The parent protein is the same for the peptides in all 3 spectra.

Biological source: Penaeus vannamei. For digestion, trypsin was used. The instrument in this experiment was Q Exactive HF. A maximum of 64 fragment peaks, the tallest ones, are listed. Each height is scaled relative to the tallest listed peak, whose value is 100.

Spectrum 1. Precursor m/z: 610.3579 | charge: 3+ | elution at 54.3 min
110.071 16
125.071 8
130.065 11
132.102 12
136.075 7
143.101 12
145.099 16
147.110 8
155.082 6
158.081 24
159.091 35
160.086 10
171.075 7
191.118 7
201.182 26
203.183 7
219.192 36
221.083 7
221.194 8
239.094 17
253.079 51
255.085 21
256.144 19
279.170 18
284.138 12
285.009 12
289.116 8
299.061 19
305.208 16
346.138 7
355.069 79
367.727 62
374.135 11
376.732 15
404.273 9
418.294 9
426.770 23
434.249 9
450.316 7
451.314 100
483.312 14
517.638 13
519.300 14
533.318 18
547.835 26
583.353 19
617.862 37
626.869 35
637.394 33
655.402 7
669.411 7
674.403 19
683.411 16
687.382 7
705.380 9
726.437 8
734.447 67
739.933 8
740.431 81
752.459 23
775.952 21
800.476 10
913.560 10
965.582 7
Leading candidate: [iTRAQ8plex]-K[iTRAQ8plex]DLEASLNAFL
Probability: 99%
Assigned peaks: b8^2 at 740.431; b6-18^2 at 617.862; b6^2 at 626.869; b4^2 at 547.835; b2^2 at 426.770; b9^2 at 775.952; b5^2 at 583.353; b7-18^2 at 674.403; y2 at 279.170; b7^2 at 683.411; b3^2 at 483.312; y1 at 132.102

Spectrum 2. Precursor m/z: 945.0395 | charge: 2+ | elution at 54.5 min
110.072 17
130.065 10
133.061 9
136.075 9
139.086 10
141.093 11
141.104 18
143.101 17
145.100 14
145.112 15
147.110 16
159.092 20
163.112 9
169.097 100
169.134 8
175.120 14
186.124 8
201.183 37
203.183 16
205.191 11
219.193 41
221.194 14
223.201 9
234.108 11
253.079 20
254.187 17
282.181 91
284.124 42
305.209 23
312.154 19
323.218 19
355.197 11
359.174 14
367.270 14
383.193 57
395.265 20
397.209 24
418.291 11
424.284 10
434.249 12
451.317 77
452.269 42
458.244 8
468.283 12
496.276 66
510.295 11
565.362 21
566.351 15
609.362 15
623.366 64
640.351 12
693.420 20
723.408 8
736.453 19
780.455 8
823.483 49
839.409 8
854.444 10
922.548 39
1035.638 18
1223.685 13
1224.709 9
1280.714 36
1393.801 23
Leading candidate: VDPAIIGGMIVSIGDK[iTRAQ8plex]
Probability: 99%
Assigned peaks: PAI internal at 282.181; y1 at 451.317; b5 at 496.276; y3 at 623.366; b4 at 383.193; y5 at 823.483; DPA internal at 284.124; y6 at 922.548; y10 at 1280.714; DPAI internal at 397.209; y11 at 1393.801; PAII internal at 395.265; b3 at 312.154; y4 at 736.453; y7 at 1035.638; y2 at 566.351; b6 at 609.362; IGGM internal at 359.174; y9 at 1223.685; a5 at 468.283; a4 at 355.197; b9 at 854.444; b8 at 723.408; y13-18^2 at 780.455

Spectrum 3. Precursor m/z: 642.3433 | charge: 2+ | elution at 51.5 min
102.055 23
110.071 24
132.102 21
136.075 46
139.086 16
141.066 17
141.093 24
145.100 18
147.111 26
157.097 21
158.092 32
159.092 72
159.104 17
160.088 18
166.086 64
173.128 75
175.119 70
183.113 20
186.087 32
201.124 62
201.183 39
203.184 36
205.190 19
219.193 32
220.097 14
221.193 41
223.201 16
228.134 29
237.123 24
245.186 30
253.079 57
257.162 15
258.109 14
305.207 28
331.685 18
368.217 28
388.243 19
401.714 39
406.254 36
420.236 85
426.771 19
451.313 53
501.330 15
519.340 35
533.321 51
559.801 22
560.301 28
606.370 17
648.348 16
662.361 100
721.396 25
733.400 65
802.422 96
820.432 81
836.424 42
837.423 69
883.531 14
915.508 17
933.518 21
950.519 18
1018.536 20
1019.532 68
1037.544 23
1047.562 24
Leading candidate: [iTRAQ8plex]-DLEASLNAF
Probability: 99%
Assigned peaks: b3 at 662.361; b5-18 at 802.422; b1 at 420.236; b5 at 820.432; b4 at 733.400; y1 at 166.086; b2 at 533.321; b7 at 1047.562; y2 at 237.123; immonium E at 102.055; b6 at 933.518; b6-18 at 915.508

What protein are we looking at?
Oligomycin sensitivity conferral protein (C7M84_001091, A0A3R7QVW0).

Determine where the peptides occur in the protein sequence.
KDLEASLNAFL (144-154), DLEASLNAF (145-153), VDPAIIGGMIVSIGDK (166-181).

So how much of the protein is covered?
The covered part amounts to 27 of 202 residues (13%).